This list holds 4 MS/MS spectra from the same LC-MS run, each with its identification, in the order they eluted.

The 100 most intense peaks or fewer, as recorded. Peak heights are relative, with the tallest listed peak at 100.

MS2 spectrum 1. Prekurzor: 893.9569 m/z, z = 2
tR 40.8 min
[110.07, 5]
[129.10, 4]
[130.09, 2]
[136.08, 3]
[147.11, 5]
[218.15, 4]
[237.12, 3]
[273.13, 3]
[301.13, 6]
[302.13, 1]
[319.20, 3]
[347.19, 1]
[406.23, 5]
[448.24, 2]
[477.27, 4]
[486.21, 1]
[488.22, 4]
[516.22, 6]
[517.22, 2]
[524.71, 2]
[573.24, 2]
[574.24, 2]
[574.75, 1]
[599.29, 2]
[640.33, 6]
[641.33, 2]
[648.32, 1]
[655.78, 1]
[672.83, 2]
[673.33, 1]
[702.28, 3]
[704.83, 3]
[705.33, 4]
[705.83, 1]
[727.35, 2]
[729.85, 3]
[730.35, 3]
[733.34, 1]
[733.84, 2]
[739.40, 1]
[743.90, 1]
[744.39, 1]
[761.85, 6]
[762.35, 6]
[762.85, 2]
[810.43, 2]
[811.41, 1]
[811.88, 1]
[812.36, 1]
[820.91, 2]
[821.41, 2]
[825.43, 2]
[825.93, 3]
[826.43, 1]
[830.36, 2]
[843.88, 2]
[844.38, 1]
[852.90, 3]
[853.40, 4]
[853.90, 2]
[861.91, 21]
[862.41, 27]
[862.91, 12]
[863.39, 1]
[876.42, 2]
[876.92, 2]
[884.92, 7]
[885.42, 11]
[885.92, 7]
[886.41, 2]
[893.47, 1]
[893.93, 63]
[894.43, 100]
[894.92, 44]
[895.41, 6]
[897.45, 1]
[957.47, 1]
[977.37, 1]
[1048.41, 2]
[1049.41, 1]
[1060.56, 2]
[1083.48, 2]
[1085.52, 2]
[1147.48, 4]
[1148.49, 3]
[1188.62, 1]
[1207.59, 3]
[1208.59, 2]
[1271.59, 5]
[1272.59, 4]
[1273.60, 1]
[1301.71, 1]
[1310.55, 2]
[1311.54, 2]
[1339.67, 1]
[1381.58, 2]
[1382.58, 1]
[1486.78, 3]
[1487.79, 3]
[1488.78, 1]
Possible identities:
#1 HYGQLQGLNKAETAEK | 0.99
Peak identities: 147.11 = y1, 347.19 = y3, 448.24 = y4, 648.32 = y6, 1060.56 = y10, 1188.62 = y11, 1301.71 = y12, 1486.78 = y14, 743.90 = y14²⁺, 825.43 = y15²⁺, 301.13 = b2, 486.21 = b4, 599.29 = b5, 727.35 = b6, 897.45 = b8, 1339.67 = b12, 820.91 = b15²⁺, 129.10 = y1-H2O, 130.09 = y1-NH3, 273.13 = a2, 302.13 = internal-AET, 110.07 = imm(H), 136.08 = imm(Y), 821.41 = b15²⁺ 13C, 825.93 = y15²⁺ 13C, 826.43 = y15²⁺ 13C2, 1487.79 = y14 13C, 1488.78 = y14 13C2
Probably mixed in: TYGGHGEQM[Oxidation]AVYASTAK (2+, m/z 893.91): 218.15 = y2, 319.20 = y3, 406.23 = y4, 477.27 = y5, 516.22 = b5, 573.24 = b6, 640.33 = y6, 702.28 = b7, 739.40 = y7, 810.43 = y8, 957.47 = y9, 977.37 = b9, 1048.41 = b10, 1085.52 = y10, 1147.48 = b11, 1271.59 = y12, 1310.55 = b12, 1381.58 = b13

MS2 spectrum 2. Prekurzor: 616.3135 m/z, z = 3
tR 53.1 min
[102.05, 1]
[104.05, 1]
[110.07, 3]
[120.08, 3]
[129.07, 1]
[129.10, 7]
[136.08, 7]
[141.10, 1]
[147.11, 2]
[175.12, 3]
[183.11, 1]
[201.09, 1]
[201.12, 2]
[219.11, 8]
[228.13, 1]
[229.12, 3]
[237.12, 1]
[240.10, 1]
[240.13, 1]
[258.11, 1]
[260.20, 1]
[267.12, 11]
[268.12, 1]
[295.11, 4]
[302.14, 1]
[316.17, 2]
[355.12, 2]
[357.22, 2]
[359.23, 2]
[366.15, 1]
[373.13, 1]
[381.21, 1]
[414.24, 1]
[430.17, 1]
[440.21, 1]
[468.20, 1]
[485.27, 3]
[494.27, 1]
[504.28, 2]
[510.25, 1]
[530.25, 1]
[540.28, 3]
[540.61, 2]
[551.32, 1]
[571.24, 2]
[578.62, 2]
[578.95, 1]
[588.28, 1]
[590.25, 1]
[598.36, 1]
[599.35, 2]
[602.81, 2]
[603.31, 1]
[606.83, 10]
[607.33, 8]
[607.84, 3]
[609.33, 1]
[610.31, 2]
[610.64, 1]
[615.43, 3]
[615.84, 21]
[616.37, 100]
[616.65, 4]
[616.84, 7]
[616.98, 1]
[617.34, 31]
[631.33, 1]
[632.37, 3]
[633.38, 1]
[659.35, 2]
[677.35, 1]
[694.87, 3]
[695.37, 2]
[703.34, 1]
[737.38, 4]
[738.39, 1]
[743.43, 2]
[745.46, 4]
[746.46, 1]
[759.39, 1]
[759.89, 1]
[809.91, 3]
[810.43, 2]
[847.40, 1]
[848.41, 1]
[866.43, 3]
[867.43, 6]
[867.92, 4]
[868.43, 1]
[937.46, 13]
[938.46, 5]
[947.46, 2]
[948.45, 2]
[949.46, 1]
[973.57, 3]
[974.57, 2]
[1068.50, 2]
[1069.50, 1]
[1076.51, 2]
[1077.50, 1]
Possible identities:
#1 IDTEALKQTSEHFTAR | 0.99
Peak identities: 175.12 = y1, 494.27 = y4, 631.33 = y5, 316.17 = y5²⁺, 847.40 = y7, 948.45 = y8, 1076.51 = y9, 602.81 = y10²⁺, 659.35 = y11²⁺, 694.87 = y12²⁺, 759.39 = y13²⁺, 809.91 = y14²⁺, 540.28 = y14³⁺, 867.43 = y15²⁺, 578.62 = y15³⁺, 229.12 = b2, 530.25 = b5, 201.12 = a2, 610.31 = precursor-H2O³⁺, 302.14 = internal-TEA, 102.05 = imm(E), 110.07 = imm(H), 120.08 = imm(F), 540.61 = y14³⁺ 13C, 578.95 = y15³⁺ 13C, 603.31 = y10²⁺ 13C, 610.64 = precursor-H2O³⁺ 13C, 695.37 = y12²⁺ 13C, 759.89 = y13²⁺ 13C, 848.41 = y7 13C, 867.92 = y15²⁺ 13C, 868.43 = y15²⁺ 13C2, 949.46 = y8 13C, 1077.50 = y9 13C
Probably mixed in: YMAEGAVEYAK (2+, m/z 616.28): 147.11 = y1, 295.11 = b2, 366.15 = b3, 381.21 = y3, 510.25 = y4, 609.33 = y5, 737.38 = y7, 866.43 = y8, 937.46 = y9, 1068.50 = y10

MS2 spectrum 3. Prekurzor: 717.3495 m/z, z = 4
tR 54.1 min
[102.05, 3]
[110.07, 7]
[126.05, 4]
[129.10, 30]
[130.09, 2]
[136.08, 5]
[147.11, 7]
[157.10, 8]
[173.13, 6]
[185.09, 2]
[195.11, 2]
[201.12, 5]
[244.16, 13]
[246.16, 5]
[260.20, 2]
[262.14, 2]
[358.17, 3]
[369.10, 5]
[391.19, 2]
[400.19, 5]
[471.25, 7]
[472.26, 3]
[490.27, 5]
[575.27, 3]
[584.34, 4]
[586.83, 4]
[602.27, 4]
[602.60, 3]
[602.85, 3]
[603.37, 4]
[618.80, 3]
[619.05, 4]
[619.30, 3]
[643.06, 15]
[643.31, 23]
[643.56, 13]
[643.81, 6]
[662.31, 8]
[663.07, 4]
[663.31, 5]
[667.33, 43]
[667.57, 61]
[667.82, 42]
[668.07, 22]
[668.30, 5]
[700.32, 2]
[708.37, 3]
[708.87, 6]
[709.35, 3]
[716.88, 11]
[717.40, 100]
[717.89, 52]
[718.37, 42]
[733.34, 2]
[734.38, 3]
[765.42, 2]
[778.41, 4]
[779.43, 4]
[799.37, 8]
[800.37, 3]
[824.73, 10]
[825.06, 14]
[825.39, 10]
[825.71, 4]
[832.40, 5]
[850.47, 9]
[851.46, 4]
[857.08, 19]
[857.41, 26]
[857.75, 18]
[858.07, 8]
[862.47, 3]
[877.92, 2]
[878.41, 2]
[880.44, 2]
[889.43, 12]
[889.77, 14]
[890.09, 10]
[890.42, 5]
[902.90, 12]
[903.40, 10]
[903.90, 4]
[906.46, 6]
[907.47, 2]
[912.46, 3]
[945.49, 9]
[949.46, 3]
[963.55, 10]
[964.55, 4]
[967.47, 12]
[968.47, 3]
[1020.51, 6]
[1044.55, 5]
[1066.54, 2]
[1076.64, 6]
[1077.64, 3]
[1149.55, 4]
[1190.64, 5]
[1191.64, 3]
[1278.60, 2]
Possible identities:
#1 ISPPPSVQQKPETDSEYAIHSAEEAR | 0.99
Peak identities: 246.16 = y2, 575.27 = y5, 662.31 = y6, 799.37 = y7, 400.19 = y7²⁺, 912.46 = y8, 902.90 = y16²⁺, 602.27 = y16³⁺, 824.73 = y22³⁺, 857.08 = y23³⁺, 643.06 = y23⁴⁺, 889.43 = y24³⁺, 667.33 = y24⁴⁺, 201.12 = b2, 358.17 = y3-NH3, 173.13 = a2, 102.05 = imm(E), 110.07 = imm(H), 136.08 = imm(Y), 602.60 = y16³⁺ 13C, 643.31 = y23⁴⁺ 13C, 643.56 = y23⁴⁺ 13C2, 643.81 = y23⁴⁺ 13C3, 663.31 = y6 13C, 667.57 = y24⁴⁺ 13C, 667.82 = y24⁴⁺ 13C2, 668.07 = y24⁴⁺ 13C3, 800.37 = y7 13C, 825.06 = y22³⁺ 13C, 825.39 = y22³⁺ 13C2, 857.41 = y23³⁺ 13C, 857.75 = y23³⁺ 13C2, 889.77 = y24³⁺ 13C, 890.09 = y24³⁺ 13C2, 890.42 = y24³⁺ 13C3, 903.40 = y16²⁺ 13C, 903.90 = y16²⁺ 13C2
Probably mixed in: GVEENGANQFEIK (2+, m/z 717.85): 147.11 = y1, 157.10 = b2, 260.20 = y2, 778.41 = y6, 906.46 = y8, 1020.51 = y9, 1149.55 = y10, 1278.60 = y11

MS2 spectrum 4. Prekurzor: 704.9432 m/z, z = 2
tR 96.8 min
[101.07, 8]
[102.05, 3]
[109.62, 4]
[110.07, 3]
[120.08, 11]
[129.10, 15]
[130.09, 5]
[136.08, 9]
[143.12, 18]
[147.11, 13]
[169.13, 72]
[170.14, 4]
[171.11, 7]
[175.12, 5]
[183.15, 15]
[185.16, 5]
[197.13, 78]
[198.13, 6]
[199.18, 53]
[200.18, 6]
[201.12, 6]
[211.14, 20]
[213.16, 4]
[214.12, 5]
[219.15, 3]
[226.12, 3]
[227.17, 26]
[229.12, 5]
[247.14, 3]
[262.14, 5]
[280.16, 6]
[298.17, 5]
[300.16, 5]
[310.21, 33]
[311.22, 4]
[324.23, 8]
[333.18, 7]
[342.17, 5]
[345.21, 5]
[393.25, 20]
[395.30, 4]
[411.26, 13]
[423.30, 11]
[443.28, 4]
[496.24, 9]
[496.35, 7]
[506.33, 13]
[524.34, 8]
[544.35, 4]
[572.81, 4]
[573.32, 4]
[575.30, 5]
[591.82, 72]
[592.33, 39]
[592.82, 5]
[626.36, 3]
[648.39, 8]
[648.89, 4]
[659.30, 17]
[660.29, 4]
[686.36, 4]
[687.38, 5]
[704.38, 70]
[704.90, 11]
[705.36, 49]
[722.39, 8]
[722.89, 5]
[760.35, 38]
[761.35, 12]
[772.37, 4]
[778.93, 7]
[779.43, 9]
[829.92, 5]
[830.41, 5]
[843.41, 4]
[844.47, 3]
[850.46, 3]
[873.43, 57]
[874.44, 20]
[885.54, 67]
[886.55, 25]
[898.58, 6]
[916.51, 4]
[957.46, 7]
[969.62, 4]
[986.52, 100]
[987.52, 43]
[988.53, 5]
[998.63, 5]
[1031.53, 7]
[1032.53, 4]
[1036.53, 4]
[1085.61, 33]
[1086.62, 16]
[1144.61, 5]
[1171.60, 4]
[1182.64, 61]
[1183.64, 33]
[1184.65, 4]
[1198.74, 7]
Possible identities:
#1 LPISIPAGVTVTLK | 0.99
Peak identities: 147.11 = y1, 885.54 = y9, 443.28 = y9²⁺, 998.63 = y10, 1198.74 = y12, 211.14 = b2, 324.23 = b3, 411.26 = b4, 524.34 = b5, 129.10 = y1-H2O, 130.09 = y1-NH3, 393.25 = b4-H2O, 506.33 = b5-H2O, 183.15 = a2, 496.35 = a5, 886.55 = y9 13C
Probably mixed in: ILPVIITYYADK (2+, m/z 704.91): 227.17 = b2, 333.18 = y3, 423.30 = b4, 496.24 = y4, 760.35 = y6, 873.43 = y7, 986.52 = y8, 1182.64 = y10

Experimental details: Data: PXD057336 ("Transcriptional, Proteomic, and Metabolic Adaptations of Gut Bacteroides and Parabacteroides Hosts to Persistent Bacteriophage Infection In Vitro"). enzyme=trypsin. MS instrument: Orbitrap Exploris 480 | fragmentation: HCD.